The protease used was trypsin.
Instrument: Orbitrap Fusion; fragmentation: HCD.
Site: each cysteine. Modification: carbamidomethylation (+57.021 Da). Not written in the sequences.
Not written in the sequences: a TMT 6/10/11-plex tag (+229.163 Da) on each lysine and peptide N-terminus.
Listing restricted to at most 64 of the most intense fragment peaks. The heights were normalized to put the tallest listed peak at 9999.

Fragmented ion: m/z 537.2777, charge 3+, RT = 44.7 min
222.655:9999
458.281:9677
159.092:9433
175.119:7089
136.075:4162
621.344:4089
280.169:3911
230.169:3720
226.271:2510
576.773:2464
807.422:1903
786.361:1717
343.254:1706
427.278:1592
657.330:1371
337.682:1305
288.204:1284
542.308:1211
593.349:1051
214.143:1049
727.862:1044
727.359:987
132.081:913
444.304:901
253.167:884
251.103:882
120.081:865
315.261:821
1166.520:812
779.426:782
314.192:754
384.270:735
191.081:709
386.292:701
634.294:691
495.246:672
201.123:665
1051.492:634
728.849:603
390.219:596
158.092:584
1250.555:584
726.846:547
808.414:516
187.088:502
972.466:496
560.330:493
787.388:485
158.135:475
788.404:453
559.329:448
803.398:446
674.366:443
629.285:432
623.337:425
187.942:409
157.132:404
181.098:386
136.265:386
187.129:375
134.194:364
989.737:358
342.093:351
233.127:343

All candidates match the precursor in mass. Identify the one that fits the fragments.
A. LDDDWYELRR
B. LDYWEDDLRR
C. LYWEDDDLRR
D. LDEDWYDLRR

Option B, LDYWEDDLRR.

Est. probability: 0.99
Ion assignments: {"imm Y": 136.075, "y1-NH3": 158.092, "imm W": 159.092, "y1": 175.119, "y3-NH3(2+)": 214.143, "y3(2+)": 222.655, "whole tag": 230.169, "y4(2+)": 280.169, "y2-NH3": 314.192, "a1": 315.261, "y5(2+)": 337.682, "b1": 343.254, "y3-NH3": 427.278, "y3": 444.304, "b2": 458.281, "y7(2+)": 495.246, "y4-NH3": 542.308, "y4": 559.329, "y8(2+)": 576.773, "a3": 593.349, "b3": 621.344, "y9(2+)": 634.294, "y5-NH3": 657.330, "a4": 779.426, "y6": 803.398, "b4": 807.422, "b6": 1051.492, "b7": 1166.520}